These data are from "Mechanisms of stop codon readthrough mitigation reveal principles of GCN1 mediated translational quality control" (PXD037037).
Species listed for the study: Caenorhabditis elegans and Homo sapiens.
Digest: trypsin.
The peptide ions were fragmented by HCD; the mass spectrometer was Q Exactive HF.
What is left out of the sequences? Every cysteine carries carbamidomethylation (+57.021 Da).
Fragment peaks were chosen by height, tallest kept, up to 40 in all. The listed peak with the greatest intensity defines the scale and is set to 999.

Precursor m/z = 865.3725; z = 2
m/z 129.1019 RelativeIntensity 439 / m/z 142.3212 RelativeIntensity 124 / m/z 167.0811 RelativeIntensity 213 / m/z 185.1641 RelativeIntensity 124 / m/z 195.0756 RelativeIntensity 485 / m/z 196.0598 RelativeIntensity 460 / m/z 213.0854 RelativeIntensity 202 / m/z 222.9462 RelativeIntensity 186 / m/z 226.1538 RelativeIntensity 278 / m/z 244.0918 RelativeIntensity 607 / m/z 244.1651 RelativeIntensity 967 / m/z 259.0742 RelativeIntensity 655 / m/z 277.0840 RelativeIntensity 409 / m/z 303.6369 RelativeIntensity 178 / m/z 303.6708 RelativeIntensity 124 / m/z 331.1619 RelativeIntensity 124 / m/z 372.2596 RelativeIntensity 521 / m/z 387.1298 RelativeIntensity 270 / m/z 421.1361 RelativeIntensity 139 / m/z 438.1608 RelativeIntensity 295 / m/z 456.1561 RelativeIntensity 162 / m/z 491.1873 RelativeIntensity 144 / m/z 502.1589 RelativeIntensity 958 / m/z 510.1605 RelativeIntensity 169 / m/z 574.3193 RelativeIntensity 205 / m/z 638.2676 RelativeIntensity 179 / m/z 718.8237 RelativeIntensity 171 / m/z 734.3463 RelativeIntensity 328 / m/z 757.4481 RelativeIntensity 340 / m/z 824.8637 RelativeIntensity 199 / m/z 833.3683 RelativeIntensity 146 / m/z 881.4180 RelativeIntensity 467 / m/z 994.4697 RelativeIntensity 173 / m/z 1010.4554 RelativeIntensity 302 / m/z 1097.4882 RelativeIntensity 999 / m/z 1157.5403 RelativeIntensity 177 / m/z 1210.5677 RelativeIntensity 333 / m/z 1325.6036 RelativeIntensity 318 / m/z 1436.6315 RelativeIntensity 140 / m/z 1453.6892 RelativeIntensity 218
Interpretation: EM[+15.9949]QDLSEFCSDKPK [0.99]
Molecular formula: C71H112N18O28S2
Precursor error: -1.8 ppm
Explained intensity: 71%
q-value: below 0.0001
Source protein: PAT complex subunit CCDC47 (CCDC47, Q96A33)
Position in protein: 275-288
Ions assigned: 1097.4882 y9 | 244.1651 y2 | 502.1589 b4-H2O | 259.0742 b2-H2O | 244.0918 int QD | 372.2596 y3 | 881.4180 y7 | 129.1019 y1-H2O | 277.0840 b2 | 1210.5677 y10 | 734.3463 y6 | 1325.6036 y11 | 1010.4554 y8 | 226.1538 y2-H2O | 387.1298 b3-H2O | 574.3193 y5 | 213.0854 b2-CH4SO | 718.8237 y12-NH3²⁺ | 510.1605 int FCSD | 833.3683 parent-CH4SO²⁺ | 491.1873 int CSDK | 1436.6315 y12-NH3 | 331.1619 int SDK